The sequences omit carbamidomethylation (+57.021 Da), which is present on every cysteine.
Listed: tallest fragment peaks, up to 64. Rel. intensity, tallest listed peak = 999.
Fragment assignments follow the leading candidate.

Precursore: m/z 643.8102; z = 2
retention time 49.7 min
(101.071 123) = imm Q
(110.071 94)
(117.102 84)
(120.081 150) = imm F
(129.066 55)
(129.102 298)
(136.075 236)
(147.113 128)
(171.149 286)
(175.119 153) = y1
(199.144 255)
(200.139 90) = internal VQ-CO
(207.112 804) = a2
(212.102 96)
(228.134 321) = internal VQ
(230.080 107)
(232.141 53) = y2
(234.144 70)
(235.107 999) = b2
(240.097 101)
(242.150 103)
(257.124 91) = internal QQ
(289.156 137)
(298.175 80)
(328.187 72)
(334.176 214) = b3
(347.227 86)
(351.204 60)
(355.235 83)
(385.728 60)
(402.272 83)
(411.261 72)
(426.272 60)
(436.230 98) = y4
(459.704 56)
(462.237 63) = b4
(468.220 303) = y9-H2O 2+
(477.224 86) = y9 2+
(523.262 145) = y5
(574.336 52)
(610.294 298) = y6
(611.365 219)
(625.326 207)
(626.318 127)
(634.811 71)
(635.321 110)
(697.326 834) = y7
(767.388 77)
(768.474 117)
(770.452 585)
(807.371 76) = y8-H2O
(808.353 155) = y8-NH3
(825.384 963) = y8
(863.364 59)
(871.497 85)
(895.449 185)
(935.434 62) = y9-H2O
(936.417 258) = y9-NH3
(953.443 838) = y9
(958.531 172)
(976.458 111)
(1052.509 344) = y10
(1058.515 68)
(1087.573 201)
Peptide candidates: {"SFVQQSSSFGGR": "99%"}
Mods: none
Formula: C55H83N17O19
Monoisotopic mass: 1285.6051 Da
Bonds covered: 9 of 11
Probably co-isolated: VVESTPVATAGVR, 2+, precursor 643.36. Ions: 199.14 b2; 328.19 b3; 770.45 y8; 871.50 y9; 958.53 y10; 1087.57 y11

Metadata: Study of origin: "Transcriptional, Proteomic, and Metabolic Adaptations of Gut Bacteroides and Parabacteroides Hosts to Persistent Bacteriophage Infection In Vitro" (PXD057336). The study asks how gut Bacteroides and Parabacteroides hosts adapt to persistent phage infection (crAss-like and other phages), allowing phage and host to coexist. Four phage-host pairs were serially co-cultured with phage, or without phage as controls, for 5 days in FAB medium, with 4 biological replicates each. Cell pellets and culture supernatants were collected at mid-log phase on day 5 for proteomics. Enzymatic digestion was performed using trypsin. For these measurements the instrument was Orbitrap Exploris 480 and fragmentation was done by HCD.